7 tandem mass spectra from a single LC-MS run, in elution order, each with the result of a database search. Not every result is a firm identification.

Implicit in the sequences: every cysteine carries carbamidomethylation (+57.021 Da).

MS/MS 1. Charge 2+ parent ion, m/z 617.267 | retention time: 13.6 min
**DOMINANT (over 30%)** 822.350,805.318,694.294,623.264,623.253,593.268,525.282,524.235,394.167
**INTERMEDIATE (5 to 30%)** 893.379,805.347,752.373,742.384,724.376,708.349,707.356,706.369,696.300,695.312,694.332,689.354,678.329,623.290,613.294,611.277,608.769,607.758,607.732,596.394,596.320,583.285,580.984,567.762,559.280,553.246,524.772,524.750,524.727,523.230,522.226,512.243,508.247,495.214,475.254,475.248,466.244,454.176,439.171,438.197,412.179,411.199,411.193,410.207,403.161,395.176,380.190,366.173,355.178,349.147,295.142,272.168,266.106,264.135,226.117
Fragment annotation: 226.117: internal PGA | 272.168: y2 | 394.167: b5-H2O | 403.161: y7-NH3^2 | 412.179: b5 | 438.197: y8-H2O^2 | 439.171: y3 | 475.248: y10-H3PO4^2 | 522.226: b6-H2O | 524.235: y10^2 | 525.282: y5-H3PO4 | 583.285: a7 | 593.268: b7-H2O | 596.320: y6-H3PO4 | 611.277: b7 | 623.253: y5 | 694.294: y6 | 724.376: y7-H3PO4 | 805.318: y7-NH3 | 822.350: y7 | 893.379: y8
Proposed sequence: EGPGAQAPSS(ph)PR
Assignment confidence: good, 95%
Could also be: EGPGAQAPS(ph)SPR - speculative, 5%
Too few site-determining ions to place the modification firmly.
Modified residues: phosphorylation on S10 | Bonds covered: 7 of 11 | Species: Homo sapiens

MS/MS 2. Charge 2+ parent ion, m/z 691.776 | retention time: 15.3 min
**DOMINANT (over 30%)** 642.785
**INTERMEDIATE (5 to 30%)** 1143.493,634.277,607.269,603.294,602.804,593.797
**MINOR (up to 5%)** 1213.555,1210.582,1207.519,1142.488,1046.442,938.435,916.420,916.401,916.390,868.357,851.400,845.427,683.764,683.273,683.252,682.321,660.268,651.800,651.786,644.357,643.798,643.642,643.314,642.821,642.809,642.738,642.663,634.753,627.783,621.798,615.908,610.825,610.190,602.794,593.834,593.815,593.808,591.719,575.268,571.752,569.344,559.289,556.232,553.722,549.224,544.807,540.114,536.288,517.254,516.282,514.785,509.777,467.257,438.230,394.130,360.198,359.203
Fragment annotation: 359.203: y3 | 549.224: b4-H3PO4 | 559.289: y9-H3PO4^2 | 569.344: y5 | 642.785: precursor-H3PO4^2 | 683.252: precursor-NH3^2
Proposed sequence: S(ph)RS(ph)RS(ph)PLSPR
Assignment confidence: tentative, 55%

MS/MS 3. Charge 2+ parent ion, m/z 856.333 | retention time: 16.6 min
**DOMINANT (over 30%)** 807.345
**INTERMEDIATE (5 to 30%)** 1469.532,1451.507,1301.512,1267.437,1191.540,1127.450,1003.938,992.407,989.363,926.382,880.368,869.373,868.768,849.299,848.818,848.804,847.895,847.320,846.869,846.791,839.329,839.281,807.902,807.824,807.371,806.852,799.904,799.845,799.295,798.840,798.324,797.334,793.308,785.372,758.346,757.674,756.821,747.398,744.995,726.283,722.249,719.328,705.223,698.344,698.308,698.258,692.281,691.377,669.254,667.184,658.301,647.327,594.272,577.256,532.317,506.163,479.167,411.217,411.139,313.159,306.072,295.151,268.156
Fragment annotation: 313.159: b3-H3PO4 | 411.139: b3 | 698.308: y6 | 807.345: precursor-H3PO4^2 | 847.320: precursor-H2O^2 | 869.373: y8 | 1267.437: b12-H3PO4 | 1301.512: y12 | 1451.507: y13-NH3
Proposed sequence: RSS(ph)PPS(ph)AGNS(ph)PSSLK
Assignment confidence: speculative, 15%
Could also be: RSS(ph)PPS(ph)AGNSPS(ph)SLK - speculative, 5%; RSS(ph)PPSAGNS(ph)PS(ph)SLK - speculative, 5%
Too few site-determining ions to place the modification firmly.

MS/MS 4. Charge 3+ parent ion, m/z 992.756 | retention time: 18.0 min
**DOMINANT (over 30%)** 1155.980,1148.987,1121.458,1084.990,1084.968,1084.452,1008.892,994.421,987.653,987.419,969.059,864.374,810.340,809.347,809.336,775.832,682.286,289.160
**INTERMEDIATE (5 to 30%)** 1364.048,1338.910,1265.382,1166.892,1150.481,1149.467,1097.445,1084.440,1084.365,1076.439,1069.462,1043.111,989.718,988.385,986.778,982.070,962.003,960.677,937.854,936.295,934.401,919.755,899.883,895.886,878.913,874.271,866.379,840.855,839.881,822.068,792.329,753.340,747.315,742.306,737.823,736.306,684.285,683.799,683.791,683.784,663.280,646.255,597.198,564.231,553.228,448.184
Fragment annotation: 289.160: y3 | 448.184: b4-H2O | 553.228: b5 | 663.280: b6-H2O | 747.315: y14^2 | 775.832: y15^2 | 792.329: b7-NH3 | 809.347: b7 | 864.374: y9 | 1069.462: b9 | 1084.452: y20^2
Proposed sequence: QSSYSQQPYNN(deam)QGQQQNMESSGSQGGR
Assignment confidence: tentative, 40%
Could also be: QSSYSQQPYN(deam)NQGQQQNMESSGSQGGR - speculative, 25%
Too few site-determining ions to place the modification firmly.

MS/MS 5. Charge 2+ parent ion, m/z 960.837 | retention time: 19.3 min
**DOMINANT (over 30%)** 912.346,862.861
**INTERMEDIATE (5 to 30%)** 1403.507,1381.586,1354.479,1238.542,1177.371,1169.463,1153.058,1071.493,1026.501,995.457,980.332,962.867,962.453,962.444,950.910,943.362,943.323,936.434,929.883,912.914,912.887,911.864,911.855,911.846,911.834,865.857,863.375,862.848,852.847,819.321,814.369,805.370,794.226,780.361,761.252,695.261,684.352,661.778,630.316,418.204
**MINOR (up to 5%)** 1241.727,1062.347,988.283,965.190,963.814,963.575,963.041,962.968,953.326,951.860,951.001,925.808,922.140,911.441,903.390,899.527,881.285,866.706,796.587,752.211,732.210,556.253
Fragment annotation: 418.204: b4 | 752.211: b6 | 911.846: precursor-H3PO4^2 | 943.362: y7 | 1071.493: y9-H3PO4 | 1169.463: y9
Proposed sequence: ASKMS(ph)S(ph)PET(ph)DEEIEK
Assignment confidence: speculative, 30%
Could also be: AS(ph)KMSS(ph)PET(ph)DEEIEK - speculative, 10%
Too few site-determining ions to place the modification firmly.

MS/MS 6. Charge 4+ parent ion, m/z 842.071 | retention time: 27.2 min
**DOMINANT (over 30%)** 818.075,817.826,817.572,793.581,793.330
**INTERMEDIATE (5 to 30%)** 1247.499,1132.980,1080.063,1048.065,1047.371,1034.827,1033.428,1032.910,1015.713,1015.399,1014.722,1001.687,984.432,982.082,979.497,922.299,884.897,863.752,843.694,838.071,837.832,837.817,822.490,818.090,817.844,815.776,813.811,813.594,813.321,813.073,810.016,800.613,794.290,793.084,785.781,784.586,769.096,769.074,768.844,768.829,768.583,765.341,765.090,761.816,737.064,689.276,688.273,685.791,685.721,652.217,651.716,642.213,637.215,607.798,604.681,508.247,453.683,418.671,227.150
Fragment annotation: 418.671: b7-H3PO4^2 | 607.798: y10^2 | 642.213: b10-H2O^2 | 685.721: b11-H3PO4^2 | 785.781: y24^4 | 817.572: precursor-H3PO4^4 | 817.826: precursor-H3PO4^4 isotope | 818.075: precursor-H3PO4^4 2nd isotope | 837.817: precursor-NH3^4 | 838.071: precursor-NH3^4 isotope | 863.752: b13^2 | 884.897: y14^2 | 1001.687: y23^3 | 1032.910: y16^2 | 1047.371: y24^3 | 1132.980: y18^2
Proposed sequence: KPHDCES(ph)S(ph)TVS(ph)EEDYFSSHRDELQSR
Assignment confidence: tentative, 45%
Could also be: KPHDCES(ph)S(ph)T(ph)VSEEDYFSSHRDELQSR - speculative, 15%; KPHDCES(ph)ST(ph)VS(ph)EEDYFSSHRDELQSR - speculative, 5%
Too few site-determining ions to place the modification firmly.

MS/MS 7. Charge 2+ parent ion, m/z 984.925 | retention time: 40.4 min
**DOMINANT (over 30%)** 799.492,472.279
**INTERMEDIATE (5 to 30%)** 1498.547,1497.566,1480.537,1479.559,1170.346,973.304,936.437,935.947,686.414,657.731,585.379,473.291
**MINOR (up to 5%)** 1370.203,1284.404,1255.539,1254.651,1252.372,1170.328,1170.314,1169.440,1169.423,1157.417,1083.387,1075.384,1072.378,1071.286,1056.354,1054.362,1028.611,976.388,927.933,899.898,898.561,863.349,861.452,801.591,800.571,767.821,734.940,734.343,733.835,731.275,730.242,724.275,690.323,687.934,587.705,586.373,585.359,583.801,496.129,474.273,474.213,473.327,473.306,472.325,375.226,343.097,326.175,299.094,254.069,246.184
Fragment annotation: 246.184: y2 | 326.175: internal PEV | 375.226: y3 | 472.279: y4 | 585.359: y5 | 686.414: y6 | 799.492: y7 | 898.561: y8 | 935.947: precursor-H3PO4^2 | 973.304: b9-H3PO4 | 976.388: precursor-NH3^2 | 1071.286: b9 | 1072.378: b10-H3PO4 | 1170.346: b10 | 1254.651: y11-NH3 | 1479.559: b13-H2O | 1480.537: b13-NH3 | 1497.566: b13
Proposed sequence: GDDQDS(ph)EDEVLTIPEVK
Assignment confidence: good, 90%
Modified residues: phosphorylation on S6 | Bonds covered: 7 of 16 | Species: Homo sapiens

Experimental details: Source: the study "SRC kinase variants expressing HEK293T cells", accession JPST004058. In terms of species, the sample is from Homo sapiens. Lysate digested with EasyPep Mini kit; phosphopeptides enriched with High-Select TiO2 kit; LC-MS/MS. Experimental condition: strain: HEK293T; material: cell lysate; extract: TiO2 phosphopeptide enrichment; genotype: GFP only (control). Protease: trypsin.